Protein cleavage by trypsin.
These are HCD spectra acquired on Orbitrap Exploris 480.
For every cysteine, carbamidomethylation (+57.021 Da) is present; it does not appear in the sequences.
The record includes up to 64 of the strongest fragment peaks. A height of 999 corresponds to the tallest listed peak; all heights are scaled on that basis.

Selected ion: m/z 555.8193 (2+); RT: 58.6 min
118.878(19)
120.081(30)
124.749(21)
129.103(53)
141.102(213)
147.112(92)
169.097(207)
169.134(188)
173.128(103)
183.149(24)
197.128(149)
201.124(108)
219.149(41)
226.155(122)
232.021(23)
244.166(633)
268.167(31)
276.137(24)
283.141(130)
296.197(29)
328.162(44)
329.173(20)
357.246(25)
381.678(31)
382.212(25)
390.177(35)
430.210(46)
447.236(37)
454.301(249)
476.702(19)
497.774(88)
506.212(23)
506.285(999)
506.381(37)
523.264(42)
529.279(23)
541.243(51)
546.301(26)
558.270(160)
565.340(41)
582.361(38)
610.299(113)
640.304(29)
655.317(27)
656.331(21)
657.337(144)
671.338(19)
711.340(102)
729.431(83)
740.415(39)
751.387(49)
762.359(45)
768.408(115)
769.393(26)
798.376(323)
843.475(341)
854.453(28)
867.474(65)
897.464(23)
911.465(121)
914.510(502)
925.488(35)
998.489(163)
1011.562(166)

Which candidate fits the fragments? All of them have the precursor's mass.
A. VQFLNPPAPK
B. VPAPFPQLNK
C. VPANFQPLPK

VPANFQPLPK, listed as C.

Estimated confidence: near certain
Peaks accounted for:
- 147.112: y1
- 244.166: y2
- 357.246: y3
- 454.301: y4
- 582.361: y5
- 729.431: y6
- 843.475: y7
- 914.510: y8
- 1011.562: y9
- 506.285: y9^2+
- 197.128: b2
- 268.167: b3
- 382.212: b4
- 529.279: b5
- 657.337: b6
- 867.474: b8
- 129.103: y1-H2O
- 226.155: y2-H2O
- 565.340: y5-NH3
- 497.774: y9-NH3^2+
- 640.304: b6-NH3
- 169.134: a2
- 141.102: int PA-CO
- 169.097: int PA
- 276.137: int FQ
- 283.141: int PAN
- 390.177: int NFQ
- 430.210: int PANF
- 558.270: int PANFQ
- 655.317: int PANFQP
- 120.081: Imm-F
Apparently also in the isolation window: ISISTSGGSFR, 2+, precursor 556.29. Ions: b2 201.124, y5 523.264, y6 610.299, y7 711.340, y8 798.376, y9 911.465, y10 998.489